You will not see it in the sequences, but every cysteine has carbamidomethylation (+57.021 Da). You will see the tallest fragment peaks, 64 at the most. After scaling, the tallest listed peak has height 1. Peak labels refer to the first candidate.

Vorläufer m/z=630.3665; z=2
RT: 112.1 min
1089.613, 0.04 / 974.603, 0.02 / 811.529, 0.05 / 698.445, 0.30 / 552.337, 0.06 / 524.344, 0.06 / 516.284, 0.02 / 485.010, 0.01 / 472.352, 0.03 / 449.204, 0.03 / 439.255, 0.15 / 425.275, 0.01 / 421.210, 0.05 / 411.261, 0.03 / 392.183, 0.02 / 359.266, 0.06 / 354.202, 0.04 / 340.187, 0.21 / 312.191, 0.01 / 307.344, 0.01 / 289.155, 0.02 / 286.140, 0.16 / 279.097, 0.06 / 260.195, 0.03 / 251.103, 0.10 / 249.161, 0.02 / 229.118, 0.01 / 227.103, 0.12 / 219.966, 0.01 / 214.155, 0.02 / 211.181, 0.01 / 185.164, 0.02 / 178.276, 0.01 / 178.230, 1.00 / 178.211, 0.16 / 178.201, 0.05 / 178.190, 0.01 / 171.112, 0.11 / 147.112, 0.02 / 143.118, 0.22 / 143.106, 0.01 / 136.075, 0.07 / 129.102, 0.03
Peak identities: 147.112 = y1 +K, 260.195 = y2 +L, 359.266 = y3 +V, 472.352 = y4 +I, 698.445 = y6 +PE, 811.529 = y7 +I, 974.603 = y8 +Y, 1089.613 = y9 +D, 171.112 = b2 +GL, 286.140 = b3 +D, 449.204 = b4 +Y, 129.102 = y1-H2O, 143.118 = a2, 421.210 = a4, 340.187 = internal IPE, 392.183 = internal LDY, 439.255 = internal PEIV, 552.337 = internal PEIVL, 136.075 = imm. Y
Matches:
1. GLDYIPEIVLK, 99%
Formula: C60H98N12O17; Precursor neutral mass: 1258.718 Da; Residues the ladder does not order: G1-L2, P6-E7

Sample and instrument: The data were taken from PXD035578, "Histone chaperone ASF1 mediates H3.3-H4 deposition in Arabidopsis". Species sampled: Arabidopsis thaliana. The sample: strain: Col-0; method: IP-MS, 140 min gradient, Orbitrap. Digestion enzyme: trypsin. Fragmented by HCD.